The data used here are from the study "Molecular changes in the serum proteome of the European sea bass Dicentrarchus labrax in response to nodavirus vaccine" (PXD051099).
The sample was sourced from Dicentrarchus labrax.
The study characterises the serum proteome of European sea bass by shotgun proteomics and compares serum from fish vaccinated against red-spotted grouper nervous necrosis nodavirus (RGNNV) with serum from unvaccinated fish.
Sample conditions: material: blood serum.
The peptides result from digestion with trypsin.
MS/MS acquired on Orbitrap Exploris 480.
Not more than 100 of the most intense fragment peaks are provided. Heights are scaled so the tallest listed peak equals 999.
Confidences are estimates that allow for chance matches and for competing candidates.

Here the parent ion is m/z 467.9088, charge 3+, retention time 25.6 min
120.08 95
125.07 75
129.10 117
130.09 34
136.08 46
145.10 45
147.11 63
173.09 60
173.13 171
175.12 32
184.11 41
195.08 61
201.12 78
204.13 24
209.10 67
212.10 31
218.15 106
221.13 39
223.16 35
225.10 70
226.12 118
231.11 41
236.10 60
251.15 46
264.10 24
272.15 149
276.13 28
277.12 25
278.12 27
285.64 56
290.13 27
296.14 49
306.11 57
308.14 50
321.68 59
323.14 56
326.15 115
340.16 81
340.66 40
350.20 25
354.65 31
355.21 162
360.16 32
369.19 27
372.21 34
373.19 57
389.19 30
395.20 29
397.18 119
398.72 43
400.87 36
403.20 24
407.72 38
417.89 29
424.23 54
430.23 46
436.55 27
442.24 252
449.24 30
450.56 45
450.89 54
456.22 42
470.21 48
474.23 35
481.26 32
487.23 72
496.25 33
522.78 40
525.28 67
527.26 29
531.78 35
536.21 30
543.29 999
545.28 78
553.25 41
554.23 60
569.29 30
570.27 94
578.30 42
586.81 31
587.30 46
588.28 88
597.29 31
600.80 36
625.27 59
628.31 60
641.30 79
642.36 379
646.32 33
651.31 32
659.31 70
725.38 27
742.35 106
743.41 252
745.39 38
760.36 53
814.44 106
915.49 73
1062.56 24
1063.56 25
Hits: {"NPQFTATVTSHAK": "firm, 98%"}
Formula: C61H96N18O20
Precursor error: -0.2 ppm
Bond coverage: 11 of 12
Observed mass: 1400.705 Da
Residues the ladder does not order: N1-P2
Assignments: 147.11 (y1 +K); 218.15 (y2 +A); 355.21 (y3 +H); 442.24 (y4 +S); 543.29 (y5 +T); 272.15 (y5^2); 642.36 (y6 +V); 321.68 (y6^2); 743.41 (y7 +T); 372.21 (y7^2); 814.44 (y8 +A); 407.72 (y8^2); 915.49 (y9 +T); 1062.56 (y10 +F); 531.78 (y10^2); 212.10 (b2 +NP); 340.16 (b3 +Q); 487.23 (b4 +F); 588.28 (b5 +T); 659.31 (b6 +A); 760.36 (b7 +T); 628.31 (b12^2); 129.10 (y1-H2O); 130.09 (y1-NH3); 201.12 (y2-NH3); 424.23 (y4-H2O); 525.28 (y5-H2O); 398.72 (y8-H2O^2); 449.24 (y9-H2O^2); 522.78 (y10-H2O^2); 586.81 (y11-H2O^2); 587.30 (y11-NH3^2); 195.08 (b2-NH3); 323.14 (b3-NH3); 570.27 (b5-H2O); 641.30 (b6-H2O); 742.35 (b7-H2O); 184.11 (a2); 145.10 (internal TA-CO); 173.09 (internal TA); 209.10 (internal HA); 225.10 (internal SH); 226.12 (internal PQ); 276.13 (internal QF); 296.14 (internal SHA); 308.14 (internal TSH-H2O); 326.15 (internal TSH); 373.19 (internal PQF); 397.18 (internal TSHA); 646.32 (internal PQFTAT); 120.08 (imm(F)); 1063.56 (y10 13C)